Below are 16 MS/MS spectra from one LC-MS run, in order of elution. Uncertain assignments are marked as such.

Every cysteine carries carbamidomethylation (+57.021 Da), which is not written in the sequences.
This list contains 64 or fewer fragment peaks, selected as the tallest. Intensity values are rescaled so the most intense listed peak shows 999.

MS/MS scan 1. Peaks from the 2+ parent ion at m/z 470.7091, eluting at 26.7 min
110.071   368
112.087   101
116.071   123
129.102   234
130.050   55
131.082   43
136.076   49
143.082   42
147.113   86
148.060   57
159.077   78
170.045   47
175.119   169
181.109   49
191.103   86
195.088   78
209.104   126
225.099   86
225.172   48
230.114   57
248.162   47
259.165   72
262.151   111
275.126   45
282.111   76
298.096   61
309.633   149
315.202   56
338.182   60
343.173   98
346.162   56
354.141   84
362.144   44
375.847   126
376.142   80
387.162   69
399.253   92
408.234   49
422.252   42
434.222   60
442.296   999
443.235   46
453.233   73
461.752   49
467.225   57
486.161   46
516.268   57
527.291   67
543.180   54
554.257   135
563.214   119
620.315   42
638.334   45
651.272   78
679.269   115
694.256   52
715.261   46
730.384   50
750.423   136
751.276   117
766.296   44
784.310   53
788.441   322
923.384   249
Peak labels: 175.119 [y1 +R]; 262.151 [y2 +S]; 554.257 [y4 +YE]; 784.310 [y6 +DD]; 387.162 [b3 +RDD]; 679.269 [b5 +YE]; 766.296 [b6 +S]; 651.272 [y5-H2O]; 112.087 [R-NH3 immonium]; 136.076 [Y immonium]
Hits:
1) RDDYESR [low]

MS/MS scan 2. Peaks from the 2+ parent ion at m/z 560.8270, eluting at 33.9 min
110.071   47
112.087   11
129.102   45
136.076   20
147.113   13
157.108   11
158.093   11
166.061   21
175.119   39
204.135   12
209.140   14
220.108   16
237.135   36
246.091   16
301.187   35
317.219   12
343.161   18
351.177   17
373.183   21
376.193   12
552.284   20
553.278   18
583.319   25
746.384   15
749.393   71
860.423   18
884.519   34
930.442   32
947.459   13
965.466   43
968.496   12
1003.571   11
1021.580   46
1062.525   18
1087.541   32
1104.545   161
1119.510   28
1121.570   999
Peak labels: 147.113 [y1 +K]; 204.135 [y2 +G]; 301.187 [y3 +P]; 884.519 [y8]; 1021.580 [y9 +H]; 237.135 [b2 +VH]; 351.177 [b3 +N]; 129.102 [y1-H2O]; 1003.571 [y9-H2O]; 209.140 [a2]; 110.071 [H immonium]
Hits:
1) VHNVELKPGK [high]
Molecular formula: C50H85N15O14 | Order not fixed by the main ion series: V4-K7

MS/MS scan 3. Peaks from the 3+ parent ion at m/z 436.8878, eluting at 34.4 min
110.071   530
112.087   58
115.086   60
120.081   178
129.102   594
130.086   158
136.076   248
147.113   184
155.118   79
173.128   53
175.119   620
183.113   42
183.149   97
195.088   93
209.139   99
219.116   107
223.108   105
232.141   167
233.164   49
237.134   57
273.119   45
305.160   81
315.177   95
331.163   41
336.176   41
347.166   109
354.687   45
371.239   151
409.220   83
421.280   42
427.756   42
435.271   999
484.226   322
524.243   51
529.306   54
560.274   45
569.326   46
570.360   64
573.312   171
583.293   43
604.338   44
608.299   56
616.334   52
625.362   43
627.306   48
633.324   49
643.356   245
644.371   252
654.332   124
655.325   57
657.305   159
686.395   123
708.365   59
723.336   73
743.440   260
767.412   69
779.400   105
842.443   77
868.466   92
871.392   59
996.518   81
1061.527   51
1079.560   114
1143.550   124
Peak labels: 175.119 [y1 +R]; 232.141 [y2 +G]; 347.166 [y3 +D]; 484.226 [y4 +H]; 583.293 [y5 +V]; 654.332 [y6 +A]; 767.412 [y7 +I]; 868.466 [y8 +T]; 655.325 [b6]; 183.113 [b2-CH4SO]; 219.116 [a2]; 409.220 [internal GHTI]; 110.071 [H immonium]; 112.087 [R-NH3 immonium]
Hits:
1) M(+15.99)VGHTIAVHDGR [very high]
Molecular formula: C54H89N19O17S | Order not fixed by the main ion series: M1-H4

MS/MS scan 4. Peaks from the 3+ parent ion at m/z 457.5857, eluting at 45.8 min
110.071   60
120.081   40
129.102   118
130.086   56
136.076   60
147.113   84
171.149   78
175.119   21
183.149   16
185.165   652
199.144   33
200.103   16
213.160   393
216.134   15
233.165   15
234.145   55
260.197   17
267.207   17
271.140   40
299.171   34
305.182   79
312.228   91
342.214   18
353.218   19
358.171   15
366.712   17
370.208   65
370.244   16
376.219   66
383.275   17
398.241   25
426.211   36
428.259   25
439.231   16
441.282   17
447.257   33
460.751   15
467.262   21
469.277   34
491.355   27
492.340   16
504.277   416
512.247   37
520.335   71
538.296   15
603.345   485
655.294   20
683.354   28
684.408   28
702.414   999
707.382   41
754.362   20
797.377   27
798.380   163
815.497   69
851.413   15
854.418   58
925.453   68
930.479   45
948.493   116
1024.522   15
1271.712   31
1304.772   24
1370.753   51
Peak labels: 147.113 [y1 +K]; 260.197 [y2 +L]; 754.362 [y6]; 851.413 [y7 +P]; 426.211 [y7++]; 383.275 [b3 +RLL]; 520.335 [b4 +H]; 366.712 [b6++ +PD]; 948.493 [b8 +SE]; 129.102 [y1-H2O]; 130.086 [y1-NH3]; 930.479 [b8-H2O]; 492.340 [a4]; 110.071 [H immonium]; 136.076 [Y immonium]
Hits:
1) RLLHPDSEYLK [high]
Molecular formula: C62H99N17O18 | Order not fixed by the main ion series: R1-L3, S7-E8

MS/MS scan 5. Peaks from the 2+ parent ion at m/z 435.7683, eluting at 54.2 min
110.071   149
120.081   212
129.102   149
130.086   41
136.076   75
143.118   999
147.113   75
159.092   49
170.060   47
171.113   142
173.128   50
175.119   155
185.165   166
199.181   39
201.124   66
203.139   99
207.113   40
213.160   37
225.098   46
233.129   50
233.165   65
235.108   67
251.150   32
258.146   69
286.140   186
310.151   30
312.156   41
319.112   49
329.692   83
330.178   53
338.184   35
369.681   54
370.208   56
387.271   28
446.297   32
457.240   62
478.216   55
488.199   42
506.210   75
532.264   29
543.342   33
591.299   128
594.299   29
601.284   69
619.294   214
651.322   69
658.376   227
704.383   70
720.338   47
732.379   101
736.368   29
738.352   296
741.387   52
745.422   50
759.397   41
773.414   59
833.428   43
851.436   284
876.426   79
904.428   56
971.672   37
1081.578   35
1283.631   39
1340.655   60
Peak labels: no assignments
Hits: unassigned

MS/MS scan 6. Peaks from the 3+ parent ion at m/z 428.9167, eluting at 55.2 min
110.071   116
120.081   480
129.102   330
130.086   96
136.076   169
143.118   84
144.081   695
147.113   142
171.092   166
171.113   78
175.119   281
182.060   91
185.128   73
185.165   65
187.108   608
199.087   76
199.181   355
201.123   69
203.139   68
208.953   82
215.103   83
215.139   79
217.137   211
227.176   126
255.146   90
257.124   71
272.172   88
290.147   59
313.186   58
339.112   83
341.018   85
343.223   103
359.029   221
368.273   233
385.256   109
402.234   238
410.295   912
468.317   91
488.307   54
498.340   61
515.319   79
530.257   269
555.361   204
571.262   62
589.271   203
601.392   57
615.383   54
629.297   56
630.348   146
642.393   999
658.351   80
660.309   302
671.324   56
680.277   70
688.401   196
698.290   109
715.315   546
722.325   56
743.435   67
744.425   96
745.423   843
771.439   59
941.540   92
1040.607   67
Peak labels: 147.113 [y1 +K]; 530.257 [y5]; 658.351 [y6 +K]; 771.439 [y7 +L]; 941.540 [y9 +GL]; 1040.607 [y10 +V]; 129.102 [y1-H2O]; 130.086 [y1-NH3]; 187.108 [y2-NH3]; 217.137 [a2]
Hits:
1) MIVGLLKPDNGK [high]
Molecular formula: C57H101N15O16S | Order not fixed by the main ion series: M1-I2, G4-L5, P8-G11

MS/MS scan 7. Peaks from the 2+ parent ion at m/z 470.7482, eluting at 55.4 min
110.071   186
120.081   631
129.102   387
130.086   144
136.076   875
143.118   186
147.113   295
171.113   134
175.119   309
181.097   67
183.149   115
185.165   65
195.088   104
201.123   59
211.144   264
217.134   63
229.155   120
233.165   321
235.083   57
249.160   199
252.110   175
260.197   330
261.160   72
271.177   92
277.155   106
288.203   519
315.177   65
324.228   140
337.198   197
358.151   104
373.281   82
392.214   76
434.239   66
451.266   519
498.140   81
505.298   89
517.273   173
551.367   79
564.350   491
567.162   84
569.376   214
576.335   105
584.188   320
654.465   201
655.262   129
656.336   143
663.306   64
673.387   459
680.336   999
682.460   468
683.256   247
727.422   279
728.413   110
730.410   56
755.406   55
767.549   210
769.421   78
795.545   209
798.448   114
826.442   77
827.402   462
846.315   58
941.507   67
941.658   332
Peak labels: 175.119 [y1 +R]; 288.203 [y2 +L]; 517.273 [y4 +ND]; 680.336 [y5 +Y]; 827.402 [y6 +F]; 261.160 [b2 +LF]; 271.177 [y2-NH3]; 663.306 [y5-NH3]; 233.165 [a2]; 120.081 [F immonium]; 136.076 [Y immonium]
Hits:
1) LFYNDLR [very high]
Molecular formula: C44H65N11O12 | Order not fixed by the main ion series: N4-D5

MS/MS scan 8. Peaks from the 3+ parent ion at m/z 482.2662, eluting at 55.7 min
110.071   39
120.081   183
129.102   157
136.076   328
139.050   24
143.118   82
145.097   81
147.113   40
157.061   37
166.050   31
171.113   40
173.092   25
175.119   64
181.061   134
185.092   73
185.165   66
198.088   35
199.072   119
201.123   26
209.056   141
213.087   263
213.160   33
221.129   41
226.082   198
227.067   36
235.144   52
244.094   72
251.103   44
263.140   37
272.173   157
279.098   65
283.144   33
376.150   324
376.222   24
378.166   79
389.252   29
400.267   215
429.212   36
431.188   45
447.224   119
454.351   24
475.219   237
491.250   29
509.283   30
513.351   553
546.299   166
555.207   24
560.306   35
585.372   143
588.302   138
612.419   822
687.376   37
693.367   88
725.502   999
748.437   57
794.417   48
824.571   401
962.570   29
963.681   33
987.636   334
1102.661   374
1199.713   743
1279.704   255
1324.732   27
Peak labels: 147.113 [y1 +K]; 389.252 [y3 +NK]; 585.372 [y5 +PV]; 748.437 [y6 +Y]; 962.570 [y8 +TL]; 173.092 [b2 +TA]; 129.102 [y1-H2O]; 145.097 [a2]; 120.081 [F immonium]; 136.076 [Y immonium]
Hits:
1) TAFYTLYPVNKK [moderate]

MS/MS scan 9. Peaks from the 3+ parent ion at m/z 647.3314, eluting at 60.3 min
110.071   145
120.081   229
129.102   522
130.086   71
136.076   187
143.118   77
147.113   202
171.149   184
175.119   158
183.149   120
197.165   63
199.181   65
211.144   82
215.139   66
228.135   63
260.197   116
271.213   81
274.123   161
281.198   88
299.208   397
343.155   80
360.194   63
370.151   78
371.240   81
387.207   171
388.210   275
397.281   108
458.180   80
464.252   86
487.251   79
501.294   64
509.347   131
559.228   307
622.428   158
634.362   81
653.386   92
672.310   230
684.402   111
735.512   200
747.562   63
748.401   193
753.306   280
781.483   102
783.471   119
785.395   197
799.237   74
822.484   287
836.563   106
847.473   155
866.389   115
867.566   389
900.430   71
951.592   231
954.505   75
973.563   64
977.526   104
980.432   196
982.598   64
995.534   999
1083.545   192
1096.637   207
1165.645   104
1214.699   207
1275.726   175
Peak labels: 147.113 [y1 +K]; 464.252 [y4 +GLM(+15.99)]; 634.362 [y6 +GL]; 748.401 [y7 +N]; 847.473 [y8 +V]; 753.306 [b7]; 866.389 [b8 +I]; 980.432 [b9 +N]; 129.102 [y1-H2O]; 130.086 [y1-NH3]; 684.402 [y7-CH4SO]; 783.471 [y8-CH4SO]; 110.071 [H immonium]
Hits:
1) GHWSNGNINIVNGLGLM(+15.99)K [high]
Molecular formula: C84H134N26O25S | Order not fixed by the main ion series: G1-N7, G13-L14, G15-M17

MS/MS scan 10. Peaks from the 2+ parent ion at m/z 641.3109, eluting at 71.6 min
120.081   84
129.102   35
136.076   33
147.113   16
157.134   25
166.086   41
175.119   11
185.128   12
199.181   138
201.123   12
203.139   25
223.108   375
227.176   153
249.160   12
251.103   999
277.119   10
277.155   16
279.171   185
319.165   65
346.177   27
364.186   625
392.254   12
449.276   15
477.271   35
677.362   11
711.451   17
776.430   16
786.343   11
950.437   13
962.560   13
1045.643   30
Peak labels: 203.139 [y2 +LA]; 185.128 [b2 +AL]; 950.437 [b8]; 786.343 [b7-NH3]; 157.134 [a2]; 120.081 [F immonium]
Hits:
1) ALNDQFNFELA [moderate]

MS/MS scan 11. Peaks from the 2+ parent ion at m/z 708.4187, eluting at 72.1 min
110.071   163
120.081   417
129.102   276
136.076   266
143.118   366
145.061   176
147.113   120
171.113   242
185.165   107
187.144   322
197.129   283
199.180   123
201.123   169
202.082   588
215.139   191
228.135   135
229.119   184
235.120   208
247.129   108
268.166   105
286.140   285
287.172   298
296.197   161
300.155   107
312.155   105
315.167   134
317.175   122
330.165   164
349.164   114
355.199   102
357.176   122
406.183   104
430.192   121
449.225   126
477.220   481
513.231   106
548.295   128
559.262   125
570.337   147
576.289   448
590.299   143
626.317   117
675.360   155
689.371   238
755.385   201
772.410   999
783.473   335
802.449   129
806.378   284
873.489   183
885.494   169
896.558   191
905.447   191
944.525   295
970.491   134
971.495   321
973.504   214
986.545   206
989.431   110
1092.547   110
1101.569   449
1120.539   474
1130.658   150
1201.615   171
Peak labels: 147.113 [y1 +K]; 783.473 [y8]; 896.558 [y9 +L]; 1130.658 [y11 +SF]; 129.102 [y1-H2O]; 268.166 [b3-H2O]; 355.199 [b4-H2O]; 120.081 [F immonium]
Hits:
1) ATLSFLGLGLQAPK [moderate]

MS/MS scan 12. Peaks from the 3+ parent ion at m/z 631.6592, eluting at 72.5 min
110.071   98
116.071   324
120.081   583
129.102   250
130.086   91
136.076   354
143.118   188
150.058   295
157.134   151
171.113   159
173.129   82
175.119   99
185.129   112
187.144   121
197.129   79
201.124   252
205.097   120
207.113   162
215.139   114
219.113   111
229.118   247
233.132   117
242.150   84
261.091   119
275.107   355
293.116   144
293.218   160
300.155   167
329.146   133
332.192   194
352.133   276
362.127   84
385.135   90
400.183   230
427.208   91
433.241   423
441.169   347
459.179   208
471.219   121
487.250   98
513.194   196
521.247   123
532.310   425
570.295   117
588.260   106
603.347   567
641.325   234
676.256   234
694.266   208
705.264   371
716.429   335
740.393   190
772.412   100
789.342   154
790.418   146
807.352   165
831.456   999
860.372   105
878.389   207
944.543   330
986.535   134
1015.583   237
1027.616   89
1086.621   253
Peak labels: 332.192 [y4]; 433.241 [y5 +T]; 532.310 [y6 +V]; 603.347 [y7 +A]; 716.429 [y8 +L]; 831.456 [y9 +D]; 944.543 [y10 +I]; 1015.583 [y11 +A]; 1086.621 [y12 +A]; 694.266 [b7]; 807.352 [b8 +L]; 878.389 [b9 +A]; 129.102 [y1-H2O]; 130.086 [y1-NH3]; 201.124 [y2-NH3]; 385.135 [b4-H2O]; 513.194 [b6-H2O]; 676.256 [b7-H2O]; 789.342 [b8-H2O]; 860.372 [b9-H2O]; 143.118 [internal AV-CO]; 157.134 [internal LA-CO]; 171.113 [internal AV]; 185.129 [internal LA]; 229.118 [internal ID]; 300.155 [internal AID]; 136.076 [Y immonium]
Hits:
1) EASDAGYLAAIDLAVTGGAK [very high]
Molecular formula: C82H133N21O30 | Order not fixed by the main ion series: E1-Y7, G17-K20

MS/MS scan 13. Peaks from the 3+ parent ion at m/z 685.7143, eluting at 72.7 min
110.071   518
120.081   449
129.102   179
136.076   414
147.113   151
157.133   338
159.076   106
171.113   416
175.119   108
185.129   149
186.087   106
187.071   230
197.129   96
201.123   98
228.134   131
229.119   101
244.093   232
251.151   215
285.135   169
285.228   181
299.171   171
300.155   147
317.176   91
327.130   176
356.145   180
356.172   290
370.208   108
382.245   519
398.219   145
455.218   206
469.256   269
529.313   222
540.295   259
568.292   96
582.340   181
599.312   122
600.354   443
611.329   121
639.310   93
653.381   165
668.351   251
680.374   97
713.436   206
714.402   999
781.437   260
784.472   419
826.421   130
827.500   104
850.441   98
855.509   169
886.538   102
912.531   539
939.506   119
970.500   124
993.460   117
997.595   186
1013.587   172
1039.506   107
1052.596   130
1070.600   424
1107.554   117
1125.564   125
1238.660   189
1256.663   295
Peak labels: 147.113 [y1 +K]; 714.402 [y6]; 997.595 [y9 +GLI]; 185.129 [b2 +AI]; 299.171 [b3 +N]; 370.208 [b4 +A]; 129.102 [y1-H2O]; 157.133 [a2]
Hits:
1) AINAIEM(+15.99)INAGLIPEEVLK as its M+1 isotope [moderate]

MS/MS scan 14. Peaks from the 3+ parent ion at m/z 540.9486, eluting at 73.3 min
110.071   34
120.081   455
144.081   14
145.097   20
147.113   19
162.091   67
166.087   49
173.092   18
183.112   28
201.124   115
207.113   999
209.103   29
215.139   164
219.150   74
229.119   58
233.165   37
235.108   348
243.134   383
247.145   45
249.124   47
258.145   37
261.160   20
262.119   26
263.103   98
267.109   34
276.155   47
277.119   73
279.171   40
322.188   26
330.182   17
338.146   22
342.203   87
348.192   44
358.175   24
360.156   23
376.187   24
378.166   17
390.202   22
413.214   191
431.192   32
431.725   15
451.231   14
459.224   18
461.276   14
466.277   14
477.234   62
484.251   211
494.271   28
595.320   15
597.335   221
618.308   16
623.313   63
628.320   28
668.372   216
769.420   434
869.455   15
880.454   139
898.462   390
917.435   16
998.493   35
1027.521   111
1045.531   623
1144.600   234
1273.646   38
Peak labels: 147.113 [y1 +K]; 276.155 [y2 +E]; 413.214 [y3 +H]; 207.113 [y3++]; 484.251 [y4 +A]; 597.335 [y5 +L]; 668.372 [y6 +A]; 769.420 [y7 +T]; 898.462 [y8 +E]; 1045.531 [y9 +F]; 1144.600 [y10 +V]; 1273.646 [y11 +E]; 235.108 [b2 +SF]; 348.192 [b3 +L]; 477.234 [b4 +E]; 258.145 [y2-H2O]; 880.454 [y8-H2O]; 1027.521 [y9-H2O]; 628.320 [y11-H2O++]; 330.182 [b3-H2O]; 459.224 [b4-H2O]; 145.097 [internal TA-CO]; 173.092 [internal TA]; 201.124 [internal EV-CO]; 209.103 [internal AH]; 215.139 [internal LE-CO]; 219.150 [internal VF-CO]; 229.119 [internal EV]; 233.165 [internal FL-CO]; 243.134 [internal LE]; 247.145 [internal VF]; 249.124 [internal FE-CO]; 261.160 [internal FL]; 267.109 [internal HE]; 277.119 [internal FE]; 322.188 [internal LAH]; 338.146 [internal AHE]; 342.203 [internal LEV]; 358.175 [internal EVF-H2O]; 360.156 [internal FET-H2O]; 376.187 [internal EVF]; 378.166 [internal FET]; 390.202 [internal FLE]; 451.231 [internal LAHE]; 110.071 [H immonium]; 120.081 [F immonium]
Hits:
1) SFLEVFETALAHEK [very high]
Molecular formula: C75H113N17O23 | Order not fixed by the main ion series: S1-F2

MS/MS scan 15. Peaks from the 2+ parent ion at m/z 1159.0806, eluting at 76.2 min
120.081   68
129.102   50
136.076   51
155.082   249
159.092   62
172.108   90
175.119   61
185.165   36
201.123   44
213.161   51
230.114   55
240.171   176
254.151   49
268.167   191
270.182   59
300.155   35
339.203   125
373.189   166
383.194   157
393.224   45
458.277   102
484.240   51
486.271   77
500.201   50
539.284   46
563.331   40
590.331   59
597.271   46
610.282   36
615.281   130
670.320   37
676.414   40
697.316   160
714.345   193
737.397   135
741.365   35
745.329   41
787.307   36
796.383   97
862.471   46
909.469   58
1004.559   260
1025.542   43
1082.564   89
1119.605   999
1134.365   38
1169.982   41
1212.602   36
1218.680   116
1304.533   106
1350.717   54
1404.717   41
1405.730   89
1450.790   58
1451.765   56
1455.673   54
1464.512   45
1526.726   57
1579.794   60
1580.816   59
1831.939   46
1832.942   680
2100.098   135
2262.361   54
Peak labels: 590.331 [y5]; 737.397 [y6 +F]; 1004.559 [y9 +PAV]; 1404.717 [y13]; 213.161 [b2 +VI]; 270.182 [b3 +G]; 129.102 [y1-H2O]; 185.165 [a2]; 268.167 [internal PAV]; 383.194 [internal DPAV]; 120.081 [F immonium]; 159.092 [W immonium]
Hits:
1) VIGVDDWQGDIDPAVFWSAVK [high]
Molecular formula: C108H157N25O32 | Order not fixed by the main ion series: V1-I2, V4-Q8, G9-D12, P13-V15, W17-K21

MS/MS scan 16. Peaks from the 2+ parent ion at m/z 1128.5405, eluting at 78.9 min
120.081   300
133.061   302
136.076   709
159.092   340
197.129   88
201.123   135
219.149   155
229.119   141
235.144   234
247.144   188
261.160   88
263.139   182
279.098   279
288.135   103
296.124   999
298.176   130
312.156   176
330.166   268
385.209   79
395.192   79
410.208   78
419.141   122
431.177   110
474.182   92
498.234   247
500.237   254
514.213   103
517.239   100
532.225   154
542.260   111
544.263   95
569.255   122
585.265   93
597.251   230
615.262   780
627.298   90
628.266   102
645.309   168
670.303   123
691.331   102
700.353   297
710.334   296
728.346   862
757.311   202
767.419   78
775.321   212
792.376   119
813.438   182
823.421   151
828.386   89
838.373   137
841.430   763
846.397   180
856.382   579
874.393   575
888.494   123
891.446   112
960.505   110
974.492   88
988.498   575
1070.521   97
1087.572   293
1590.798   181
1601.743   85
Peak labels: 133.061 [y1 +N]; 296.124 [y2 +Y]; 395.192 [y3 +V]; 542.260 [y4 +F]; 229.119 [b2 +DL]; 330.166 [b3 +T]; 775.321 [b7]; 874.393 [b8 +V]; 1070.521 [b10 +PV]; 1601.743 [b15]; 279.098 [y2-NH3]; 312.156 [b3-H2O]; 498.234 [b4-H2O]; 585.265 [b5-H2O]; 757.311 [b7-H2O]; 856.382 [b8-H2O]; 201.123 [a2]; 846.397 [a8]; 197.129 [internal VP]; 219.149 [internal FV-CO]; 235.144 [internal VY-CO]; 247.144 [internal FV]; 261.160 [internal IF]; 263.139 [internal VY]; 288.135 [internal TW]; 298.176 [internal PVT]; 385.209 [internal PVTS]; 410.208 [internal FVY]; 419.141 [internal TSDD]; 431.177 [internal SDDL]; 500.237 [internal PVTSD]; 615.262 [internal PVTSDD]; 120.081 [F immonium]; 136.076 [Y immonium]; 159.092 [W immonium]
Hits:
1) DLTWSDGVPVTSDDLIFVYN [very high]
Molecular formula: C103H150N22O35 | Order not fixed by the main ion series: D1-L2, W4-G7, P9-V10, T11-L15

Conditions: Protein cleavage by trypsin. The instrument in this experiment was Orbitrap Exploris 480.